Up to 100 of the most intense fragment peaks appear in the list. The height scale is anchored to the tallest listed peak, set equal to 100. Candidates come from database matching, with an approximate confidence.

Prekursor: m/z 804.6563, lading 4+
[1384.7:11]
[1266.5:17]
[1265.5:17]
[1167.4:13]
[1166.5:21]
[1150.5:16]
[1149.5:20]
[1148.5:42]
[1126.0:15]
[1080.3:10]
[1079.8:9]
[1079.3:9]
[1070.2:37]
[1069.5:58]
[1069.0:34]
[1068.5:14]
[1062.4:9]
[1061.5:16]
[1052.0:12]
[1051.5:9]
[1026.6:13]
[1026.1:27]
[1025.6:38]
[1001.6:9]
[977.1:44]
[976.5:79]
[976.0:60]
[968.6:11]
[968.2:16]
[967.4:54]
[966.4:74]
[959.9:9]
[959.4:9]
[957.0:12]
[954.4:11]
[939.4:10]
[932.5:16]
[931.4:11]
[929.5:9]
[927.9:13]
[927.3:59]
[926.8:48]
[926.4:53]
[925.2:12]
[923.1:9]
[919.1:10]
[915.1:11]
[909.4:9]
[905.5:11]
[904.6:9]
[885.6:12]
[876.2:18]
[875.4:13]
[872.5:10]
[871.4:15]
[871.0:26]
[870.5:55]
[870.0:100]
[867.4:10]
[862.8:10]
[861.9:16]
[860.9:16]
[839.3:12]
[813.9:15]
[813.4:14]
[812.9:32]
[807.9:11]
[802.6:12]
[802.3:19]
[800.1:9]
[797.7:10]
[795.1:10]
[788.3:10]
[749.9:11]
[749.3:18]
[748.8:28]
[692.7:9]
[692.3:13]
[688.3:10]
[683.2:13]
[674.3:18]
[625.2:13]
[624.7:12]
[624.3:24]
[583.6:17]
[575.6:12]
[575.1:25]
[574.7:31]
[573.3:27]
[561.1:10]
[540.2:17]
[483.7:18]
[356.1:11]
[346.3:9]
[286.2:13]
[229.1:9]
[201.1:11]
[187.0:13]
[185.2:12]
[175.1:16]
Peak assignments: 175.1 [y(1)]; 573.3 [y(5)]; 674.3 [y(6)]; 802.3 [y(7)]; 931.4 [y(8)]; 1068.5 [y(9)]; 812.9 [y(14)(2+)]; 870.0 [y(15)(2+)]; 926.4 [y(16)(2+)]; 976.0 [y(17)(2+)]; 1025.6 [y(18)(2+)]; 1069.5 [y(19)(2+)]; 688.3 [b(6)]; 966.4 [b(8)]; 483.7 [b(8)(2+)]; 1079.3 [b(9)]; 540.2 [b(9)(2+)]; 1166.5 [b(10)]; 1265.5 [b(11)]; 1061.5 [b(9)-H2O]; 1148.5 [b(10)-H2O]; 1051.5 [y(9)-NH3 or a(9)]; 967.4 [b(8) iso1]; 1062.4 [b(9)-H2O iso1]; 1149.5 [b(10)-H2O iso1]; 1167.4 [b(10) iso1]; 1266.5 [b(11) iso1]
Top candidate: RMPCAEDYLSVVLNQLCVLHEKTPVSDR
ID confidence: 99%
Mods: none | Molecular formula: C138H227N39O43S3 | Precursor error: +0.7 ppm | Explained intensity: 39% | Bond coverage: 14 of 27 | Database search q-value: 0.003 | Protein's organism: Homo sapiens

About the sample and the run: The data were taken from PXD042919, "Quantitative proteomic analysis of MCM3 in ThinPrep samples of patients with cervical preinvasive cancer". This one is from Homo sapiens. Protease: trypsin. Fragments were measured at unit resolution, so match them within 0.5 m/z.